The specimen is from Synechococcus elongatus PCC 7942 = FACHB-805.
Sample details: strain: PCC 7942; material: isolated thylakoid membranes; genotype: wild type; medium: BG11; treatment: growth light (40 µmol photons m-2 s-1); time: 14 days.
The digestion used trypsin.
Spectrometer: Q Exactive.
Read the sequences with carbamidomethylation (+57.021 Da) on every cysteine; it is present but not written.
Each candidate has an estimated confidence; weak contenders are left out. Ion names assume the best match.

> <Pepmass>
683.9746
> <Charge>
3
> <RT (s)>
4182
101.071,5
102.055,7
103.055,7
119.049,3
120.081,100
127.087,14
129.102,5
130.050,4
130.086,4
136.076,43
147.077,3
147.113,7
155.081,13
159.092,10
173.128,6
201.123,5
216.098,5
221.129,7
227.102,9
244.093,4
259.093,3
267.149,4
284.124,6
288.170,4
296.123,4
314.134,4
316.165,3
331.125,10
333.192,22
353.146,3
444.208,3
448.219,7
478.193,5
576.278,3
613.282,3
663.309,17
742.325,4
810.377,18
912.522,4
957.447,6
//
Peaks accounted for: 101.071 imm Q | 102.055 imm E | 120.081 imm F | 127.087 a2 | 129.102 y1-18 | 130.086 y1-17 | 136.076 imm Y | 147.113 y1 | 155.081 b2 | 159.092 imm W | 173.128 internal-SL-28 | 201.123 internal-SL | 216.098 y3-17^2 | 227.102 internal-PE | 244.093 internal-QD | 259.093 internal-EE | 284.124 b3 | 296.123 internal-PES-18 | 314.134 internal-PES | 316.165 y2-17 | 331.125 internal-SQD | 333.192 y2 | 353.146 b4-18 | 448.219 y3 | 478.193 internal-FSQD | 576.278 y4 | 613.282 b6 | 663.309 y5 | 742.325 b7 | 810.377 y6 | 957.447 y7
Rank 1: GPESLEEYSTFFSQDWK
Conf.: almost certain
Mods: none
Calculated mass: 2048.9004 Da
Intensity explained: 90%
Bond coverage: 11 of 16
Residues whose order the peaks leave open: G1-P2, S4-E6, Y8-T10